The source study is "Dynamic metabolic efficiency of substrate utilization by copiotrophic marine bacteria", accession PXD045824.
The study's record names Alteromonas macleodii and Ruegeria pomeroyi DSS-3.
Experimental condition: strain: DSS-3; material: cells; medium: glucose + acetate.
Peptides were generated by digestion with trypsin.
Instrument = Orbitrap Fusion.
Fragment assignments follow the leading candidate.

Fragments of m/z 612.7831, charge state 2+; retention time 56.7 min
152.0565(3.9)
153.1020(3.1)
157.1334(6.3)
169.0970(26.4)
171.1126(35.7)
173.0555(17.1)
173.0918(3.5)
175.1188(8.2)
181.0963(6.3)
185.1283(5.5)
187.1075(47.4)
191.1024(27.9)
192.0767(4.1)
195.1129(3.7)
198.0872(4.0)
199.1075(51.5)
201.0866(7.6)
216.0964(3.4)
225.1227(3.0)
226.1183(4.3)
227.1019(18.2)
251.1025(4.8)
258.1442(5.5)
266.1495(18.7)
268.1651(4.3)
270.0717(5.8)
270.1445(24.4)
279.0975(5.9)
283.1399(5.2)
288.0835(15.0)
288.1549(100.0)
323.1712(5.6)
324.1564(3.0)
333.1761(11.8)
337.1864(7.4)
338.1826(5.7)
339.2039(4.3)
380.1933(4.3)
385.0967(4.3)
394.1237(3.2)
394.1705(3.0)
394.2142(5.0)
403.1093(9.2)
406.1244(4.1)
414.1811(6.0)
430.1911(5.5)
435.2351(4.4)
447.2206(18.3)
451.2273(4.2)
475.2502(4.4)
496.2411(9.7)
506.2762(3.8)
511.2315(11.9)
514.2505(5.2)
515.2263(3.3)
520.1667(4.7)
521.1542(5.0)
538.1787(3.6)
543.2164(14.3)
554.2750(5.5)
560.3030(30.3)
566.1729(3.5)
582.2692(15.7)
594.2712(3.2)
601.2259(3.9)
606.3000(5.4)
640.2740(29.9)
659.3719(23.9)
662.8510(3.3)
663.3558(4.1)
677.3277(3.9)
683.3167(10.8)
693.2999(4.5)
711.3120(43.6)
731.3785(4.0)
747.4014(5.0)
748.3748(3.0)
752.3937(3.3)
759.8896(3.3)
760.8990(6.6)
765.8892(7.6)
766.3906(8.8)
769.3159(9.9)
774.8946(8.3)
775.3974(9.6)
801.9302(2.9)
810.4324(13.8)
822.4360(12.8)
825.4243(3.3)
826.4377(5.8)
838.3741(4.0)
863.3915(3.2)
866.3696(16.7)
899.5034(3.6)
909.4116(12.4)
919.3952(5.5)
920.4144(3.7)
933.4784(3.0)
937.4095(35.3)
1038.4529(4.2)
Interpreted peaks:
191.1024  y2 +TA
288.1549  y3 +P
514.2505  y5 +PE
169.0970  b2 +AP
266.1495  b3 +P
337.1864  b4 +A
451.2273  b6 +GG
582.2692  b7 +M
711.3120  b8 +E
937.4095  b10 +PE
173.0918  y2-H2O
270.1445  y3-H2O
496.2411  y5-H2O
1038.4529  y11-H2O
693.2999  b8-H2O
919.3952  b10-H2O
554.2750  a7
683.3167  a8
909.4116  a10
226.1183  int PAG
283.1399  int PAGG
323.1712  int PPAG
324.1564  int PEP
380.1933  int PPAGG
414.1811  int PAGGM
511.2315  int PPAGGM
Putative peptide: APPAGGMEPEPTA
Est. probability: 0.99
Mods: none | Elemental formula: C52H81N13O19S | Calculated monoisotopic mass: 1223.5492 Da | Mass error: +2.0 ppm | Matched intensity: 39% | Cleavages seen: 8 of 12 | Taxon: Ruegeria pomeroyi | Residues whose order the peaks leave open: A1-P2, P9-E10, T12-A13
Likely also present: DGDDYVLNGEK, 2+, precursor 612.77. Ions: b2 173.0555, b3 288.0835, y3 333.1761, b4 403.1093, y4 447.2206, y5 560.3030, b5 566.1729, y6 659.3719, y7 822.4360